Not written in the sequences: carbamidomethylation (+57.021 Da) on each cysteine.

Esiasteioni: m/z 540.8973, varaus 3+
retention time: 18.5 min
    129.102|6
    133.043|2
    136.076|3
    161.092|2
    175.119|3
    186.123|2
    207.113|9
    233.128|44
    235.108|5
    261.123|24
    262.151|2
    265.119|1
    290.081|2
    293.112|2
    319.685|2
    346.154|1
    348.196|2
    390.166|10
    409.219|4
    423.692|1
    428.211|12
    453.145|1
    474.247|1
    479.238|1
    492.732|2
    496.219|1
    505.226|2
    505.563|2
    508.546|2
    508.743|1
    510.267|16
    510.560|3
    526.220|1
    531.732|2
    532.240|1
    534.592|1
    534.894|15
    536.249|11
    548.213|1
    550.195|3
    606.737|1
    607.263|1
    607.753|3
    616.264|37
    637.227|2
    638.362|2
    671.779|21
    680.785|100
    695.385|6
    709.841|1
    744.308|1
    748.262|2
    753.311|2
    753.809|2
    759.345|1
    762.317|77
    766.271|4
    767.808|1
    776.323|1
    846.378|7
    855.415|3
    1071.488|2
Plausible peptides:
#1 PYECSECGKTFSR - very strong, 99%
Mods: only the fixed ones
Precursor error: -0.5 ppm
Explained intensity: 91%
Bond coverage: 12 of 12
Neutral mass: 1619.670 Da
Order not shown by the fragments: none
Matched peaks: 133.043 -> C(cam) immonium; 136.076 -> Y immonium; 175.119 -> y1; 186.123 -> int(GK); 207.113 -> int(FS-CO); 233.128 -> a2; 235.108 -> int(FS); 261.123 -> b2; 262.151 -> y2; 265.119 -> int(YE-CO); 290.081 -> int(EC); 293.112 -> int(YE); 319.685 -> y5^2+; 346.154 -> int(CGK); 348.196 -> y6^2+; 390.166 -> b3; 409.219 -> y3; 428.211 -> y7^2+; 453.145 -> int(YEC); 492.732 -> y8^2+; 508.546 -> y12^3+; 510.267 -> y4; 534.894 -> p-H2O^3+; 536.249 -> y9^2+; 550.195 -> b4; 606.737 -> b10^2+; 607.263 -> y10-H2O^2+; 607.753 -> y10-NH3^2+; 616.264 -> y10^2+; 637.227 -> b5; 638.362 -> y5; 671.779 -> y11-H2O^2+; 680.785 -> y11^2+; 695.385 -> y6; 748.262 -> b6-H2O; 753.311 -> y12-H2O^2+; 753.809 -> y12-NH3^2+; 762.317 -> y12^2+; 766.271 -> b6; 855.415 -> y7; 1071.488 -> y9

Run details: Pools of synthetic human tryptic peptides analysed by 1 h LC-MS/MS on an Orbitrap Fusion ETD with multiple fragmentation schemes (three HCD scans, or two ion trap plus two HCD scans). Experimental condition: run type: standard. The fragments were produced by HCD. Sample: chemically synthesised peptides.